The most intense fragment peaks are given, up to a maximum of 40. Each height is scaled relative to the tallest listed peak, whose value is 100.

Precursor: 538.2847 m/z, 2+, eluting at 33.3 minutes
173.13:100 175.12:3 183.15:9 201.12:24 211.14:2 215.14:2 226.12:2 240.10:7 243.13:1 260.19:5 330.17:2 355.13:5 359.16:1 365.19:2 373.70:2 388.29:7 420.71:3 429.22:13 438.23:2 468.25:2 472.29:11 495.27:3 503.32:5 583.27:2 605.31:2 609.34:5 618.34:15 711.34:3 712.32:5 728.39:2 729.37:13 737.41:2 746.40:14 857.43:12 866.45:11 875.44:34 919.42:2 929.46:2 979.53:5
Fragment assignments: y2 +LK = 260.19; y3 +K = 388.29; y4 +D = 503.32; y5 +D = 618.34; y6 +Q = 746.40; y6++ = 373.70; y7 +E = 875.44; y7++ = 438.23; b2 +SL = 201.12; b3 +E = 330.17; b8 = 929.46; y6-H2O = 728.39; y6-NH3 = 729.37; y6-NH3++ = 365.19; y7-H2O = 857.43; y7-H2O++ = 429.22; a2 = 173.13; internal LE-CO = 215.14; internal LE = 243.13; internal DDK = 359.16
Call: SLEQDDKLK (0.99)
Calculated mass: 1074.5557 Da; Matched intensity: 76%; Cleavages seen: 7 of 8; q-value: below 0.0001; Source protein: MvaT (mvaT, Q9HW86); Residues: 23-31; Precursor neutral mass: 1074.555 Da

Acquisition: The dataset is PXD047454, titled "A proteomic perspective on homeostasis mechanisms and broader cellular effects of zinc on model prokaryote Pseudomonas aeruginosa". In terms of species, the sample is from Pseudomonas aeruginosa PAO1. Sample details: material: cells; medium: M9 minimal medium; time: 16 h (mid-log phase). Enzyme: trypsin. Instrument used: Q Exactive.